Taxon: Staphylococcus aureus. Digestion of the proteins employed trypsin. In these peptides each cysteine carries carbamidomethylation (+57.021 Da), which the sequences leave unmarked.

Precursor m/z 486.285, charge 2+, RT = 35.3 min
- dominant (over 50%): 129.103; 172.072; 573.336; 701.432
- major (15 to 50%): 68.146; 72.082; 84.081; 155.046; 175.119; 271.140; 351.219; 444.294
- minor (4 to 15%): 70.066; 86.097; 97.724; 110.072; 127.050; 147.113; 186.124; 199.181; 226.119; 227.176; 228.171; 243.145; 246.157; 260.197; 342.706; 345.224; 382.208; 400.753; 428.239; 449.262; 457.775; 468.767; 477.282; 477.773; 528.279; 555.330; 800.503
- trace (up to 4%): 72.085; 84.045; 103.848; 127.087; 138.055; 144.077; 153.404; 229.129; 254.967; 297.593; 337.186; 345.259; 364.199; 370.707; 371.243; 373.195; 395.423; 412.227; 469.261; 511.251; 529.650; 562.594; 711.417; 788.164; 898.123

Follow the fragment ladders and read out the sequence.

Taking the precursor at m/z 486.285 with its charge of 2+, we get a neutral mass of 970.555 Da.

Stepping through the y ions from the C-terminus, beginning from water plus a proton (19.018):
y1 175.119: +156.101 = R
y2 246.157: +71.038 = A
y3 345.224: +99.067 = V
y4 444.294: +99.070 = V
y5 573.336: +129.042 = E
y6 701.432: +128.096 = K
y7 800.503: +99.071 = V
From the end of the y ladder to the whole peptide (MH+): 171.06 = a gap, perhaps G + N

In the b series, reading runs from the N-terminus and begins at a proton (1.007):
b2 172.072: +171.065 = a gap, perhaps G + N
b3 271.140: +99.068 = V
b5 528.279: +257.139 = a gap, perhaps E + K, or R + T

Together the steps give [gap 171.065]VKEVVAR, with each open stretch written as its mass.

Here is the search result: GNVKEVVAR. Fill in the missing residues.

171.065 Da is GN, whose residues add up to 171.064.
Calculated mass 970.556 Da; observed 970.555 Da.

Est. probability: 0.99
Assigned peaks: b2 = 172.072, y5 = 573.336, y6 = 701.432, y4 = 444.294, immonium V = 72.082, y6++ = 351.219, immonium K-NH3 = 84.081, y1 = 175.119, b2-NH3 = 155.046, b3 = 271.140, y3 = 345.224, y7++ = 400.753, y7 = 800.503, a3 = 243.145, y6-NH3++ = 342.706, y8++ = 457.775, VK internal = 228.171, y2 = 246.157, b5 = 528.279, precursor-NH3++ = 477.773, y8-NH3++ = 449.262, b4-NH3 = 382.208, precursor-H2O++ = 477.282, y5-H2O = 555.330, y2-NH3 = 229.129, b5-NH3 = 511.251, immonium E-H2O = 84.045, a2 = 144.077